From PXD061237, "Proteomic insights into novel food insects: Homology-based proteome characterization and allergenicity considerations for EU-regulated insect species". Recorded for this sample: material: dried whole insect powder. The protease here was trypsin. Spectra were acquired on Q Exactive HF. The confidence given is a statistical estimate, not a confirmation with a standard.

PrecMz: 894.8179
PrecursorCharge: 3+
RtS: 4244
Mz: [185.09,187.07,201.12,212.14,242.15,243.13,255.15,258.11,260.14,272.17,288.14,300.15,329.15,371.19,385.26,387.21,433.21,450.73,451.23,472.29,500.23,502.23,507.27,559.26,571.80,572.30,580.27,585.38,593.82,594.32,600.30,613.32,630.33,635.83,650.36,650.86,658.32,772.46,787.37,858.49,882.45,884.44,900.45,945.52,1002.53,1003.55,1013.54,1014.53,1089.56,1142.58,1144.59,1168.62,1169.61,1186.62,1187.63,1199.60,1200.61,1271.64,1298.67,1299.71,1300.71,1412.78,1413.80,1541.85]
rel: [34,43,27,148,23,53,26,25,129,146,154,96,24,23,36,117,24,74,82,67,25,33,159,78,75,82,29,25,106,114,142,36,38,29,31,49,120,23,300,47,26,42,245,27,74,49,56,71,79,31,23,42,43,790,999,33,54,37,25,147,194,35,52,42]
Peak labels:
1187.63	y(11) 13C
1186.62	y(11)
787.37	b(7)
900.45	b(8)
1300.71	y(12) 13C
288.14	b(2)
1299.71	y(12)
272.17	y(2)
260.14	a(2)
658.32	b(6)
387.21	b(3)
594.32	y(11)^2+ 13C
593.82	y(11)^2+
300.15	internal LEG
1089.56	y(10)
559.26	b(5)
1002.53	y(9)
472.29	y(4)
1013.54	b(9)
243.13	internal EL
650.86	y(12)^2+ 13C
858.49	y(7)
1169.61	y(11)-H2O 13C
187.07	internal EG
1168.62	y(11)-H2O
630.33	a(6)
385.26	y(3)
1412.78	y(13)
185.09	internal PS
502.23	b(4)
1199.60	b(11)
650.36	y(12)^2+
1142.58	b(10)
945.52	y(8)
201.12	internal LS
882.45	b(8)-H2O
255.15	y(2)-NH3
258.11	internal EGA
585.38	y(5)
329.15	internal PSGS
371.19	internal VDGV
242.15	internal GAI
Possible identities:
  [+57.0215]-VMVDGVELLEGAILPSGSSWLSLPR	70%